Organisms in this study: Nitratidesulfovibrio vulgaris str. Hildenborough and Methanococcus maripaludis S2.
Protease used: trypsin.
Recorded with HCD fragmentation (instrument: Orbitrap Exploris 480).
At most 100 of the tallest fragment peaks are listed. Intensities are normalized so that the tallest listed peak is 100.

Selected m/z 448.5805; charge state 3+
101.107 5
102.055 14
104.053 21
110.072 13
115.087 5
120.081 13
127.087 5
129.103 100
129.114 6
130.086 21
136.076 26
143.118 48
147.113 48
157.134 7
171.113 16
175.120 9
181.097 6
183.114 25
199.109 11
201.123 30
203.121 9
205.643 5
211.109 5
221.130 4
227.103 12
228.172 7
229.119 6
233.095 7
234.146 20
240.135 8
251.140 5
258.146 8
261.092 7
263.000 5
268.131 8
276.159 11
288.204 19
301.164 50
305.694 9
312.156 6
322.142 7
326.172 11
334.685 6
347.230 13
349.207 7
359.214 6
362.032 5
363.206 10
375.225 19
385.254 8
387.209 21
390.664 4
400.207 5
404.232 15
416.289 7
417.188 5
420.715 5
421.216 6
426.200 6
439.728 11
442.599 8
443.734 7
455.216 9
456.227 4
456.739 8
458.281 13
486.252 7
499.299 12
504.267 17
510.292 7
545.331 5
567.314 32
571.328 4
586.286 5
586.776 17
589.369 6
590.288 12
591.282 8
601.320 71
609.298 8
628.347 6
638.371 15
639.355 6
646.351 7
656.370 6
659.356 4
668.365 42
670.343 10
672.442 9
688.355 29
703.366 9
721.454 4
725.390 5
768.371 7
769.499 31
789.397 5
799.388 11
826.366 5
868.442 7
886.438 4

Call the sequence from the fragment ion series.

Precursor m/z 448.5805, charge 3+, neutral mass 1342.720 Da.

Reading from the C-terminal end, the y series starts at water plus a proton (19.018):
y1 147.113: +128.095 = K
y2 276.159: +129.046 = E
y3 375.225: +99.066 = V
y4 504.267: +129.042 = E
y5 601.320: +97.053 = P
y6 688.355: +87.035 = S
y7 789.397: +101.042 = T
y8 886.438: +97.041 = P
Going from the last y ion to the whole peptide (MH+): 457.29 = a gap (residues unknown)

b series, N-terminal residue first, counted from a proton (1.007):
b2 228.172: +227.165 = a gap (could be K + V, in either order)
b4 458.281: +230.109 = a gap (could be E + T, or M + V, in either order)
b6 656.370: +198.089 = a gap (could be P + T, in either order)

Combined: (227.165 Da)(230.109 Da)PTSPEVEK. These steps give only the mass of each gap.

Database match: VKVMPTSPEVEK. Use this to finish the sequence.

The gap of 227.165 is VK, calculated 227.163.
The gap of 230.109 is VM, calculated 230.109.
Peptide mass: 1342.717 Da (calculated).

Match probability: 0.99
Fragment assignments: y1-H2O = 129.103, y5 = 601.320, y5(2+) = 301.164, y1 = 147.113, y6 = 688.355, y1-NH3 = 130.086, imm. M = 104.053, y3 = 375.225, y4 = 504.267, b6-H2O = 638.371, imm. E = 102.055, b4 = 458.281, PEV internal = 326.172, y2 = 276.159, b7-H2O(2+) = 363.206, y6-H2O = 670.343, PEVE internal = 455.216, y2-H2O = 258.146, b2 = 228.172, y8-H2O = 868.442, y8(2+) = 443.734, y4-H2O = 486.252, b6-NH3 = 639.355, b6 = 656.370, KVM internal = 359.214, y7 = 789.397, b7-H2O = 725.390, imm. K = 101.107, y8 = 886.438, b4-NH3(2+) = 221.130
Another precursor seems to contribute: EVTGYISK (2+), giving b2 = 229.119, y2 = 234.146, y3 = 347.230, y4 = 510.292, y5 = 567.314, y6 = 668.365